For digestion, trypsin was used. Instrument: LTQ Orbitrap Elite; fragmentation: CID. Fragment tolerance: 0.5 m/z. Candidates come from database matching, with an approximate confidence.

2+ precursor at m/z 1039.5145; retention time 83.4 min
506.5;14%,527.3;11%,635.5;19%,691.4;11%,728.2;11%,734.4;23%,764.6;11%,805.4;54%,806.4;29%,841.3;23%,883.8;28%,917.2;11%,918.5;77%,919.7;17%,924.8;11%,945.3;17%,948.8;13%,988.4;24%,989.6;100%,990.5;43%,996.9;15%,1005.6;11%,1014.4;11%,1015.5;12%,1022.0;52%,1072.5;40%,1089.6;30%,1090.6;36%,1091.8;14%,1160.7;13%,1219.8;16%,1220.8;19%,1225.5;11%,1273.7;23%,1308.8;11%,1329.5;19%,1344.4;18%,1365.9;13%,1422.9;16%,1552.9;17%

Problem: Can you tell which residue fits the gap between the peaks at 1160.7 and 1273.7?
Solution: The spacing of 113.0 matches leucine or isoleucine (L/I), whose residue mass is 113.1.

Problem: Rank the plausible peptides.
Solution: VVHAVEVALATFNAESNGSY
How sure: high

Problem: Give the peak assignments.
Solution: 506.5 = b5; 527.3 = y5; 635.5 = b6; 734.4 = b7; 805.4 = b8; 806.4 = b8 isotope; 841.3 = y8; 918.5 = b9; 988.4 = y9; 989.6 = b10; 990.5 = b10 isotope; 1072.5 = b11-H2O or y10-NH3; 1089.6 = y10; 1090.6 = b11; 1160.7 = y11; 1219.8 = b12-H2O; 1273.7 = y12; 1344.4 = y13; 1422.9 = b14

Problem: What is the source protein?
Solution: Alpha-2-HS-glycoprotein (AHSG, P12763, Bos taurus), residues 160 to 179.

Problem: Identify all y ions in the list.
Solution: y5, y8, y9, y10, y11, y12 and y13.

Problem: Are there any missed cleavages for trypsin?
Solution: No site was missed.

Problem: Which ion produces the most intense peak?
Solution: It is b10 at m/z 989.6: the first 10 residues (VVHAVEVALA), charge 1+.